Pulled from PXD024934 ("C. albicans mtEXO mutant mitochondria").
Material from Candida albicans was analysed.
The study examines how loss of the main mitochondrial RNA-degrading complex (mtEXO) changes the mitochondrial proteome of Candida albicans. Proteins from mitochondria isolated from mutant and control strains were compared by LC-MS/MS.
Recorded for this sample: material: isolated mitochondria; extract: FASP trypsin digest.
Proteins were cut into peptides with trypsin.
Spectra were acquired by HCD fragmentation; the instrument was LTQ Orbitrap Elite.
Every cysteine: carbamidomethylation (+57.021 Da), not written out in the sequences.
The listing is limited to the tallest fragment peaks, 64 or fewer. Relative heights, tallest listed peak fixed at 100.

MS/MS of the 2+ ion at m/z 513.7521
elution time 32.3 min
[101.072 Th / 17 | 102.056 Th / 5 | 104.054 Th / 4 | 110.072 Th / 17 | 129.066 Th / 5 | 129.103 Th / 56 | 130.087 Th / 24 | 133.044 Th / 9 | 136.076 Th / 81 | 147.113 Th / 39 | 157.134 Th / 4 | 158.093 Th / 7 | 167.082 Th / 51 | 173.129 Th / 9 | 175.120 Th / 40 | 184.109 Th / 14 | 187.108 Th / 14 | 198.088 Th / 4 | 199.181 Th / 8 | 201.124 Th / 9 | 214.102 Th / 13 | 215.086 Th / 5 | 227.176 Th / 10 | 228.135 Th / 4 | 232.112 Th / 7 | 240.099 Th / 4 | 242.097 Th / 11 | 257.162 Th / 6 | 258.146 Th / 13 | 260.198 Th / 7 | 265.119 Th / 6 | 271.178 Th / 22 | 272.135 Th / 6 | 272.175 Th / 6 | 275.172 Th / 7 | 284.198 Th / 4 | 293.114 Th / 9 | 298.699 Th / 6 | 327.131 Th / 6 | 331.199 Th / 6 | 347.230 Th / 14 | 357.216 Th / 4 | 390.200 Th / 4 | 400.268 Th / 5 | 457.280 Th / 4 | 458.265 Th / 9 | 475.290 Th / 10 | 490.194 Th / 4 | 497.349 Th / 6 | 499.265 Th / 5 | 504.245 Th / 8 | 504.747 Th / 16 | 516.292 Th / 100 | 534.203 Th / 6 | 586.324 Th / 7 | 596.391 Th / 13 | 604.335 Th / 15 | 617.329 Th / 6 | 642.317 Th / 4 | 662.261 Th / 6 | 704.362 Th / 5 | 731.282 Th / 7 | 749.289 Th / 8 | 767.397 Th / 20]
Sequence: QMYEQSIK - 99%
Formula: C44H71N11O15S; Precursor mass error: +4.3 ppm; Share of listed intensity explained: 42%; Bond coverage: 6 of 7; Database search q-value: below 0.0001; From protein: Acetyl-coenzyme A synthetase 2 (ACS2, Q8NJN3); Protein positions: 43-50; Taxon: Candida albicans; Residues the ladder does not order: Q1-M2
Explained peaks: 147.113 (y1 +K), 260.198 (y2 +I), 347.230 (y3 +S), 475.290 (y4 +Q), 604.335 (y5 +E), 767.397 (y6 +Y), 129.103 (y1-H2O), 130.087 (y1-NH3), 457.280 (y4-H2O), 458.265 (y4-NH3), 586.324 (y5-H2O), 242.097 (b2-H2O), 534.203 (b4-H2O), 662.261 (b5-H2O), 749.289 (b6-H2O), 101.072 (a1), 232.112 (a2), 504.747 (precursor-H2O++), 102.056 (immonium E), 104.054 (immonium M), 136.076 (immonium Y)